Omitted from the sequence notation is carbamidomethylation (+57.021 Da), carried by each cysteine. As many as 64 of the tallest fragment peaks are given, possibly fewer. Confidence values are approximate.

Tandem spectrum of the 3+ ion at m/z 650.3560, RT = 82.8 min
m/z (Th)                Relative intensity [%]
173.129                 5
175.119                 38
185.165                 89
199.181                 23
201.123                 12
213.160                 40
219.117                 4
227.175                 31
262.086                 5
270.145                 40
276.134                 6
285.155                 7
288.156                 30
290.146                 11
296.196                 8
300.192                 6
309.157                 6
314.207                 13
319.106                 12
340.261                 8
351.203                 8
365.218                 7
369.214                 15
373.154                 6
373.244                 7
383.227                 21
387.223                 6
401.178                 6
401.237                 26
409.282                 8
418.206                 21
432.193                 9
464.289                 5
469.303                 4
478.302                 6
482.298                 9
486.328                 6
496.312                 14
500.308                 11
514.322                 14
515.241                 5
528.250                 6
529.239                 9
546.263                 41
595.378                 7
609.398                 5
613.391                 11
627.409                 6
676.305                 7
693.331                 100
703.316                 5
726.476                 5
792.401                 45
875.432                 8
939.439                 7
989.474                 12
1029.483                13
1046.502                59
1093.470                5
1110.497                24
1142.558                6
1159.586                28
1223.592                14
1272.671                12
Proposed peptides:
1) VISSILLLGNM(ox)VFQQDR (confidence 99%)
Mods: oxidation on M11; Error: +0.5 ppm; Bonds covered: 14 of 16; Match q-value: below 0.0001; From protein: Myosin motor domain-containing protein (DPMN_026642, A0A9D4RDQ0); Position in protein: 250-266; Order taken from the database: V1-I2, G9-N10
Peak annotations: 173.129 (int. IS-CO), 175.119 (y1+), 185.165 (a2+), 199.181 (int. IL-CO), 201.123 (int. IS), 213.160 (b2+), 227.175 (int. IL), 262.086 (int. NM(ox)), 270.145 (int. ISS-H2O), 276.134 (int. FQ), 285.155 (int. LGN), 288.156 (int. ISS), 290.146 (y2+), 296.196 (int. SIL-H2O), 300.192 (b3+), 314.207 (int. SIL), 319.106 (int. GNM(ox)), 340.261 (int. ILL), 369.214 (b4-H2O+), 387.223 (b4+), 401.178 (y3-NH3+), 401.237 (int. ISSI), 418.206 (y3+), 432.193 (int. LGNM(ox)), 482.298 (b5-H2O+), 500.308 (b5+), 528.250 (y4-H2O+), 529.239 (y4-NH3+), 546.263 (y4+), 595.378 (b6-H2O+), 613.391 (b6+), 676.305 (y5-NH3+), 693.331 (y5+), 726.476 (b7+), 792.401 (y6+), 875.432 (y7-CH4SO+), 939.439 (y7+), 989.474 (y8-CH4SO+), 1046.502 (y9-CH4SO+), 1093.470 (y9-NH3+), 1110.497 (y9+), 1159.586 (y10-CH4SO+), 1223.592 (y10+), 1272.671 (y11-CH4SO+)

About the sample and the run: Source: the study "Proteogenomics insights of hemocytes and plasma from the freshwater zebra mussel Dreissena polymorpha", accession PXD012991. Organism of origin: Dreissena polymorpha. Proteins run briefly into SDS-PAGE, excised as a single band, trypsin digested; peptides analysed by LC-MS/MS on a Q Exactive HF. Proteins were subjected to digestion with trypsin.